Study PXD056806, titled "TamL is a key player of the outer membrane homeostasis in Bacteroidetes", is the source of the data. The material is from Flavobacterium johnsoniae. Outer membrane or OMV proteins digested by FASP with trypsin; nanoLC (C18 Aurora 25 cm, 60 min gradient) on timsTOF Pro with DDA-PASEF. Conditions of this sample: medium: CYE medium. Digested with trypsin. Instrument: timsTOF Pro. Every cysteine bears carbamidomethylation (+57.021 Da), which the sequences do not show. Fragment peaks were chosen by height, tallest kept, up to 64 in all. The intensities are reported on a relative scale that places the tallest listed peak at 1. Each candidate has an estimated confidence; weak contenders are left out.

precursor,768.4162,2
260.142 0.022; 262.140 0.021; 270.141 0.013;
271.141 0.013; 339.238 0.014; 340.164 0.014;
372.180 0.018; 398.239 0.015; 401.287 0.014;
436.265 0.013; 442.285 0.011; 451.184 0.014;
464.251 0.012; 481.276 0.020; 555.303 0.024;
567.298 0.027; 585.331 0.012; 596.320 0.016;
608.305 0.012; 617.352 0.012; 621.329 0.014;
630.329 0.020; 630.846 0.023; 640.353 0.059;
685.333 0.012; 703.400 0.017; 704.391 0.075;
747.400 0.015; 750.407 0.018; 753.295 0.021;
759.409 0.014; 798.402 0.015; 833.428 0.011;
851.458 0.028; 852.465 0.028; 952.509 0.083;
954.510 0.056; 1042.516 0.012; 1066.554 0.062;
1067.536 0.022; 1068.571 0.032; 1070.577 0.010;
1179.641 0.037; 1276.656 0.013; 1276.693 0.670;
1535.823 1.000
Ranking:
1. MKPINTFSSELLR - almost certain
Mods: none | Calculated monoisotopic mass: 1534.8177 Da | Error: +0.1 ppm | Intensity explained: 80% | Cleavages seen: 8 of 12 | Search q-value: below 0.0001 | From protein: Cytochrome c-type biogenesis protein CcsB (SAMN05444388_11031, A0A1M5SLW5) | Residues the ladder does not order: M1-K2, S9-E10, L11-R13
Peaks accounted for:
- 401.287: y3
- 617.352: y5
- 704.391: y6
- 851.458: y7
- 952.509: y8
- 1066.554: y9
- 1179.641: y10
- 1276.693: y11
- 260.142: b2
- 630.329: y11-NH3 2+
- 340.164: b3-NH3
- 567.298: b5-NH3
- 759.409: precursor-H2O 2+
- 1535.823: precursor
- 339.238: int. KPI
- 451.184: int. FSSE
- 852.465: y7 13C